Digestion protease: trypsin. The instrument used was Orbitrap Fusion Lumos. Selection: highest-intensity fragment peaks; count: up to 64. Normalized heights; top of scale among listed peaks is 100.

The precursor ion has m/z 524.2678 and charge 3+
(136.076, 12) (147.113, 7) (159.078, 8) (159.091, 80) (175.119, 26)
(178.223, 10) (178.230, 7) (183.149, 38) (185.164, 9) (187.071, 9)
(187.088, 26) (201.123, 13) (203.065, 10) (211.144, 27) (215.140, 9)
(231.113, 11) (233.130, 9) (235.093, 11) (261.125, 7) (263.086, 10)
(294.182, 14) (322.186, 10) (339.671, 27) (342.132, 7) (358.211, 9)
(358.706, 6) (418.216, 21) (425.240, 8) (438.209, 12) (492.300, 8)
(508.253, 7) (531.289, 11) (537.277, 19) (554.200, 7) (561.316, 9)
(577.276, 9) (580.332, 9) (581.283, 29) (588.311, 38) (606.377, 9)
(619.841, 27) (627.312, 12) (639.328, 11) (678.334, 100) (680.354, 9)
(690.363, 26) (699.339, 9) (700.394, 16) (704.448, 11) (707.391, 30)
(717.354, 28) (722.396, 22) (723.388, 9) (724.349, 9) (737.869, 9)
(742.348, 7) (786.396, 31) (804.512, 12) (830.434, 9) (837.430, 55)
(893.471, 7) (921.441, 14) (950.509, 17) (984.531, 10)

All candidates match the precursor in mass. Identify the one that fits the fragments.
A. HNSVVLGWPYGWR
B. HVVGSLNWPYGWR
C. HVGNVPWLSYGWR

A fits best. Matches (b and y ions) = 10 for A, 7 for B and 4 for C.

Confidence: 99%
Peaks accounted for:
mz,ion
136.076,immonium Y
159.091,immonium W
175.119,y1
339.671,y5 2+
418.216,y3
438.209,b4
537.277,b5
581.283,y4
678.334,y5
690.363,b7-NH3
707.391,b7
893.471,b8
921.441,y7